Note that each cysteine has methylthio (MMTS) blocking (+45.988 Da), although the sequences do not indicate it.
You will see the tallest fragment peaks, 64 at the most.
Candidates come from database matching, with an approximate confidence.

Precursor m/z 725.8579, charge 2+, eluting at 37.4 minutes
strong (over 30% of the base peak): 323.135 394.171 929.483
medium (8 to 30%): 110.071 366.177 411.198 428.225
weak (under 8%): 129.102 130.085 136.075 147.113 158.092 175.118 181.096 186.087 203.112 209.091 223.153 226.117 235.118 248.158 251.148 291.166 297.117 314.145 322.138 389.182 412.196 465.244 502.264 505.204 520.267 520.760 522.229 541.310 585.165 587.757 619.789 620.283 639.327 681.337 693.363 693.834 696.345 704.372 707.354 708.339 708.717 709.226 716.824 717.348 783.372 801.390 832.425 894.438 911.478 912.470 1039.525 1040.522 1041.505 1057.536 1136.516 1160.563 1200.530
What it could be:
1. (pyro)-QPNAQPQYLHGSK, probability 99%
Calculated mass: 1449.7001 Da
Precursor mass error: +0.8 ppm
Explained intensity: 84%
Bond coverage: 10 of 12
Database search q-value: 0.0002
Measured neutral mass: 1449.701 Da
Order taken from the database: Q1-P2, G11-S12
Peak assignments: Imm-H (110.071) | y(1)-H2O (129.102) | y(1)-NH3 (130.085) | Imm-Y (136.075) | y(1) (147.113) | internal NA-CO (158.092) | a(2) (181.096) | internal NA (186.087) | b(2) (209.091) | internal LH-CO (223.153) | internal QP (226.117) | internal LH (251.148) | y(3) (291.166) | internal NAQ (314.145) | b(3) (323.135) | a(4) (366.177) | internal PQY (389.182) | b(4) (394.171) | y(4)-NH3 (411.198) | y(4) (428.225) | y(8)++ (465.244) | internal PQYL (502.264) | b(5)-NH3 (505.204) | y(9)-H2O++ (520.267) | y(9)-NH3++ (520.760) | b(5) (522.229) | y(5) (541.310) | internal PQYLH (639.327) | internal PQYLHG (696.345) | y(6) (704.372) | p-NH3++ (717.348) | y(7) (832.425) | y(8)-H2O (911.478) | y(8) (929.483) | y(9)-H2O (1039.525) | y(9)-NH3 (1040.522) | y(9) (1057.536)

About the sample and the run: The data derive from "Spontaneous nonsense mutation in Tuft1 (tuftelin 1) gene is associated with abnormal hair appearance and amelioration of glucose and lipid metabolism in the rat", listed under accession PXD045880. Taxonomy: Rattus norvegicus. Experimental condition: strain: BXH6 recombinant inbred; material: liver; genotype: Tuft1 nonsense mutant. Protease for the digest: trypsin. Fragmentation: HCD; instrument: Orbitrap Exploris 480.